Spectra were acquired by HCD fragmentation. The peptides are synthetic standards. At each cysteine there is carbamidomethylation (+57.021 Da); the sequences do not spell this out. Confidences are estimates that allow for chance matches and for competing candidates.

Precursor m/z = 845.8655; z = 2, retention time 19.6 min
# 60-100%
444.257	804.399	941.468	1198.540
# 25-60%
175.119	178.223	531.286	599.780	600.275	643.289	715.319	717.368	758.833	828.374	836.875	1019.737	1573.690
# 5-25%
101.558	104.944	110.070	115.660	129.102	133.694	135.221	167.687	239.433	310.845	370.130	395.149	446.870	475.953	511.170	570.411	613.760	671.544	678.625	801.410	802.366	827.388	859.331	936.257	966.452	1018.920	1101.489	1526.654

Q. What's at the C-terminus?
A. Arginine, i.e. R.

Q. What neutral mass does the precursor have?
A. 1689.716 Da, i.e. (m/z − 1.00728) × 2.

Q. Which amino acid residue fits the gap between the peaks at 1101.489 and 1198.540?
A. The observed gap, 97.051, agrees with the residue mass of proline (P), 97.053.

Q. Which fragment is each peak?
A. H immonium 110.070, y1 175.119, PCH internal 395.149, y4 444.257, y5 531.286, y10^2+ 599.780, y11^2+ 643.289, y13^2+ 715.319, y6 717.368, y14^2+ 758.833, y7 804.399, y9 1101.489, y10 1198.540

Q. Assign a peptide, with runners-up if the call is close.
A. SSSGSSPCHSWSPATR
Estimated confidence: very high, 99%
Close rivals: none found